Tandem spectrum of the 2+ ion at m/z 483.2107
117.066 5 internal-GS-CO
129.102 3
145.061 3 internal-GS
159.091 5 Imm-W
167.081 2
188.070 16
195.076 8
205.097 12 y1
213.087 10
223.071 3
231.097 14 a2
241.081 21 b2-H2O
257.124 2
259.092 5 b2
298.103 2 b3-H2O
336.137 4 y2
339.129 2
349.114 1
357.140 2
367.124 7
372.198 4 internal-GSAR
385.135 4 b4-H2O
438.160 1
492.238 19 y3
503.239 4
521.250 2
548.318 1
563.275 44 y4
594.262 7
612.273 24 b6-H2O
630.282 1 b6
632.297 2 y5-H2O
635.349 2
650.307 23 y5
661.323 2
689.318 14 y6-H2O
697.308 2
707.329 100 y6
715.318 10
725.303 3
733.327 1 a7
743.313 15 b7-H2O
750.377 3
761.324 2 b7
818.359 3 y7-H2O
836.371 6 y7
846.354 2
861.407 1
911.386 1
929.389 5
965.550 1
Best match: EEGSARMW (almost certain)
Mods: none | Molecular formula: C40H60N12O14S | Calculated mass: 964.4073 Da | Precursor mass error: -0.4 ppm | Backbone bonds with an ion: 7 of 7 | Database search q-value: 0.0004 | Stretches of unproven order: none

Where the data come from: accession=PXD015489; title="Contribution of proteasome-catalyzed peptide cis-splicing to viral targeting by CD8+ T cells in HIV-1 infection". Organism: Homo sapiens. Experimental condition: strain: C8166; material: T cell line cells; treatment: uninfected; extract: HLA class I-bound peptides (W6/32 immunoprecipitation). No protease was added before measurement. Instrument: Orbitrap Fusion Lumos.